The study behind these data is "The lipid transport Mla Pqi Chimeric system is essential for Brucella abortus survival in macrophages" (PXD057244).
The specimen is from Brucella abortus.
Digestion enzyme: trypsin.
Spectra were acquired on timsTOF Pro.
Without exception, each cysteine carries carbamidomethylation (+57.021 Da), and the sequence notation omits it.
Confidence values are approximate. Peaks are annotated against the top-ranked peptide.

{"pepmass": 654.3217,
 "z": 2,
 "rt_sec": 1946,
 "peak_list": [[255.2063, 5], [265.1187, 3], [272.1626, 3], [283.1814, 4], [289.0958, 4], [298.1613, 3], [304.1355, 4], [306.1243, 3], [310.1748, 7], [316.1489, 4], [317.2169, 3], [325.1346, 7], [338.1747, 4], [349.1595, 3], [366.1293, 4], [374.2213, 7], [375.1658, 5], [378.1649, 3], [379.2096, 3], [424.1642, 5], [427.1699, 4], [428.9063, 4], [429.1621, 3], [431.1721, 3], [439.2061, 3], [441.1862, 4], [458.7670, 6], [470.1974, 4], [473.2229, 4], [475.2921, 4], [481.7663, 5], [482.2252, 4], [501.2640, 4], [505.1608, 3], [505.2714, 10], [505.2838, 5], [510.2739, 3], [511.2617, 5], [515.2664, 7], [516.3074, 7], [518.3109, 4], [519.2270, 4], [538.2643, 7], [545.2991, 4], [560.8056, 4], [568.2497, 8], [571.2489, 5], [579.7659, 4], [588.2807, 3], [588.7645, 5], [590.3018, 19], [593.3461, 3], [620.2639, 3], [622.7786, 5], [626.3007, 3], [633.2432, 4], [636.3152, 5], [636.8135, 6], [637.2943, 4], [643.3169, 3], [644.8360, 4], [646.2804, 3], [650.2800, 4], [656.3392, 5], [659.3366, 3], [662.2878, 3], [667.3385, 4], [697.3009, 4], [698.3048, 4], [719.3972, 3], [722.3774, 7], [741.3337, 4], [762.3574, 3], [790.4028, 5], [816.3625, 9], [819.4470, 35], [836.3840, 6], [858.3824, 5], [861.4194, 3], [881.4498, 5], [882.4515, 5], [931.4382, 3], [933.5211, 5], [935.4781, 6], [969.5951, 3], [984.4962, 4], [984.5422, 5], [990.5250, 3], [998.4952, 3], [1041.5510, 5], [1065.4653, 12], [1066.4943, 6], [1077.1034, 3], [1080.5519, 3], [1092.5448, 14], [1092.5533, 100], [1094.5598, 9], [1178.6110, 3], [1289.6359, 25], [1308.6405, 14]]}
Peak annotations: 306.1243 -> b3-H2O; 349.1595 -> b6-H2O++; 379.2096 -> y3; 568.2497 -> b5-H2O; 593.3461 -> y5; 697.3009 -> b6-H2O; 722.3774 -> y6; 816.3625 -> b7; 984.4962 -> y8; 1041.5510 -> y9; 1178.6110 -> y10
Best candidate: EHGYVETIFGR (probable, 90%)
Mods: none; Chemical formula: C59H86N16O18; Mass error: -1.3 ppm; Matched intensity: 8%; Protein's organism: Brucella abortus; Measured neutral mass: 1306.629 Da